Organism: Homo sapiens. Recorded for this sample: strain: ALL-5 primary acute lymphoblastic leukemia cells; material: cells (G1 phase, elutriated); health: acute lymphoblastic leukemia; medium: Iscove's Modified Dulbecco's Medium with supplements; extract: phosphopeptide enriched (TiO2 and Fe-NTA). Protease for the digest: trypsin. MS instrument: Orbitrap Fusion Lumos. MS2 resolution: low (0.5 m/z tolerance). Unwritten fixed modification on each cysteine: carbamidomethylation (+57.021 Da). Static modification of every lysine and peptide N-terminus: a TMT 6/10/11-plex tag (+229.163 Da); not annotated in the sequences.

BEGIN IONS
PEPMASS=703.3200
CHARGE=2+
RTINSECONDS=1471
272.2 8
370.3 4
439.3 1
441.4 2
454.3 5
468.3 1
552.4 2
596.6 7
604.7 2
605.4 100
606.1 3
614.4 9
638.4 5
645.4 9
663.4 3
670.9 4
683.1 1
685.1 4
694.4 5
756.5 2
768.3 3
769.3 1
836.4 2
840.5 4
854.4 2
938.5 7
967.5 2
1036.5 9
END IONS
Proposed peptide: AS(+79.97)AVSELS(+79.97)PR - confident, 99%
Modifications: phosphorylation on S2 and phosphorylation on S8
Chemical formula: C50[13C]4H95N14[15N]O24P2
Theoretical neutral mass: 1404.6254 Da
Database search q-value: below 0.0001
From protein: Thyroid hormone receptor-associated protein 3 (THRAP3, Q9Y2W1)
Taxon: Homo sapiens
Observed mass: 1404.625 Da
Order not shown by the fragments: A1-S2, A3-V4, S5-E6, P9-R10
Peak annotations: 1036.5 -> b8-98, 272.2 -> y2, 938.5 -> y8, 638.4 -> b4, 454.3 -> y4-98, 694.4 -> p-18^2, 370.3 -> b2-98, 840.5 -> y8-98, 663.4 -> y5-18, 768.3 -> y6, 756.5 -> b6-98, 854.4 -> b6, 967.5 -> b7, 441.4 -> b3-98, 836.4 -> b6-18, 552.4 -> y4, 468.3 -> b2, 439.3 -> y3